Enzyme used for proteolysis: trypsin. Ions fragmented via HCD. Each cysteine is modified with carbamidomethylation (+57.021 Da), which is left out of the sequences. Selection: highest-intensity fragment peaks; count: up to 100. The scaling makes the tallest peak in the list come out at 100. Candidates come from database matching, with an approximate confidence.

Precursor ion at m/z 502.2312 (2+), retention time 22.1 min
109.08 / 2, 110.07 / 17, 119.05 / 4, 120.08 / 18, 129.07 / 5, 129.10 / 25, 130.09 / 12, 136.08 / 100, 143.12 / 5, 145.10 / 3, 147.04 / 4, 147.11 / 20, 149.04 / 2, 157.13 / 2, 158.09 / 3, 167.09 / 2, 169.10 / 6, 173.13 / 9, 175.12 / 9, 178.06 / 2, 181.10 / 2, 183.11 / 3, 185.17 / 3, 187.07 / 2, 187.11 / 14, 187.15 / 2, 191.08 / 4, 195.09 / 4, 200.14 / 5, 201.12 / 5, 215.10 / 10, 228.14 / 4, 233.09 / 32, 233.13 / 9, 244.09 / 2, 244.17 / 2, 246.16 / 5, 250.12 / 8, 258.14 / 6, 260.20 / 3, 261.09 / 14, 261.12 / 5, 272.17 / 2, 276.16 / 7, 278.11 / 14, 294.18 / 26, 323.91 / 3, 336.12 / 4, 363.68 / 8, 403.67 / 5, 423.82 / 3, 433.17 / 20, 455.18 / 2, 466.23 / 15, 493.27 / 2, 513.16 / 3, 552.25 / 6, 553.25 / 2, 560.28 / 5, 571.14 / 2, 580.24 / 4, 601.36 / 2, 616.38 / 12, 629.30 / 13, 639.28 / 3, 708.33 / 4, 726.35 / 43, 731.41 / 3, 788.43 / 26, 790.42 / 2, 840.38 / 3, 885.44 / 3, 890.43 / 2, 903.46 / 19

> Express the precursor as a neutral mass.
1002.448 Da, i.e. (m/z − 1.00728) × 2.

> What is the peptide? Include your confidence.
YNPYGDFK - high, 99%

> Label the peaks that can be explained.
y1 147.11
y2 294.18
y4 466.23
y5 629.30
y6 726.35
y6 2+ 363.68
y7 840.38
b2 278.11
y1-H2O 129.10
y1-NH3 130.09
y6-H2O 708.33
b2-NH3 261.09
a2 250.12
PY-CO internal 233.13
PY internal 261.12
YGD internal 336.12
PYGD internal 433.17
PYGDF internal 580.24
imm. F 120.08
imm. Y 136.08

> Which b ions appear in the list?
b2.

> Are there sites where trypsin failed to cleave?
The peptide contains none.